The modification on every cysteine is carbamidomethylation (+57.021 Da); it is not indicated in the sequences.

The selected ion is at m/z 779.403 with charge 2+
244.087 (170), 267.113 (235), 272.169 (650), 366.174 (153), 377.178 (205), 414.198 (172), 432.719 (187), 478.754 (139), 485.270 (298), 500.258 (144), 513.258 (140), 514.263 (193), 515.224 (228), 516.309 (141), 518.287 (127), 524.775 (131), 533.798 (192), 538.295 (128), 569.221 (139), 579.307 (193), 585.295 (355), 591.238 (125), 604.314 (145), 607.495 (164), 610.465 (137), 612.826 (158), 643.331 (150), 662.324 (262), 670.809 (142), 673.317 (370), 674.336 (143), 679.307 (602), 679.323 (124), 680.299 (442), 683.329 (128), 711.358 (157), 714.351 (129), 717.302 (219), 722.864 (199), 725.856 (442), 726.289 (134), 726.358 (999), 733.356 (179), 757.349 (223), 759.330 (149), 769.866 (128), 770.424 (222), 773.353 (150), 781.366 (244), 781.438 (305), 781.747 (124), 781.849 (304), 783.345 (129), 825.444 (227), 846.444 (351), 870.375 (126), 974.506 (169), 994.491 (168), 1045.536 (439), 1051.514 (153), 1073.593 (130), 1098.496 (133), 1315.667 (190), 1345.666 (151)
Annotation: 272.169 = y2; 662.324 = y5; 733.356 = y6; 846.444 = y7; 974.506 = y8; 1045.536 = y9; 1345.666 = y13; 673.317 = y13^2; 722.864 = y14^2; 513.258 = b6; 825.444 = b9; 478.754 = y8-H2O^2; 514.263 = y9-H2O^2; 714.351 = y14-NH3^2; 485.270 = a6
Best hit: IVGGN(deam)AAQLAQFDPR - fairly high
Mods: deamidation on N5
Calculated mass: 1556.7947 Da
Bonds covered: 8 of 14
Protein match: Glycerol-3-phosphate dehydrogenase [NAD(+)], cytoplasmic (GPD1, P21695)
Protein positions: 21-35
Species: Homo sapiens
Neutral mass: 1556.791 Da
Residues whose order the peaks leave open: G3-A6, Q11-D13, P14-R15

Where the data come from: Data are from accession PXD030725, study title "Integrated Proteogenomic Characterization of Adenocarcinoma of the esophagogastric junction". organism=Homo sapiens. Sample details: material: esophagogastric junction tissue. Digested with trypsin. Measurements were performed with autoflex as the instrument.